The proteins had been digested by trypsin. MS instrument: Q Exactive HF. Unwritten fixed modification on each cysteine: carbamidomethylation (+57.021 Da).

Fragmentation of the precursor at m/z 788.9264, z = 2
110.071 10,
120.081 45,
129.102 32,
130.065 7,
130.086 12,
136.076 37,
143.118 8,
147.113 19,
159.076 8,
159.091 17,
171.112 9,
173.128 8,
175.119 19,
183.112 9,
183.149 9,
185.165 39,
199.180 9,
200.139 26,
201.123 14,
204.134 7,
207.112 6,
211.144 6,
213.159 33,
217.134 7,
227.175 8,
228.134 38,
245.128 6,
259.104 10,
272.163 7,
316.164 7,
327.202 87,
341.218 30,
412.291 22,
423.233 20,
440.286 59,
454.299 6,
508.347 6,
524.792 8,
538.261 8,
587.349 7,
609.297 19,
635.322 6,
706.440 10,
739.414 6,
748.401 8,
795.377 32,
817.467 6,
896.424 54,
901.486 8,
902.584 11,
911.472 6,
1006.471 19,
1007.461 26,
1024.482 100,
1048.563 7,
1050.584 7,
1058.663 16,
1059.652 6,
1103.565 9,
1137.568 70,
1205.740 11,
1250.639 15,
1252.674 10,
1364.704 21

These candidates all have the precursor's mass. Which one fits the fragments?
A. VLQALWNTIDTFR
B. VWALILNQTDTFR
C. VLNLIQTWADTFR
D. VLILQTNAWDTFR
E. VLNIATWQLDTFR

Which one? C, VLNLIQTWADTFR. Tally of matched b and y ions: 6 for A, 3 for B, 13 for C, 6 for D and 9 for E.

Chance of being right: 99%
Interpreted peaks: 175.119 y1, 423.233 y3, 538.261 y4, 609.297 y5, 795.377 y6, 896.424 y7, 1024.482 y8, 1137.568 y9, 1250.639 y10, 1364.704 y11, 213.159 b2, 327.202 b3, 440.286 b4, 1006.471 y8-H2O, 1007.461 y8-NH3, 185.165 a2, 412.291 a4, 199.180 int(LI-CO), 200.139 int(LN-CO), 227.175 int(LI), 228.134 int(LN), 341.218 int(LNL), 454.299 int(LNLI), 120.081 imm. F, 159.091 imm. W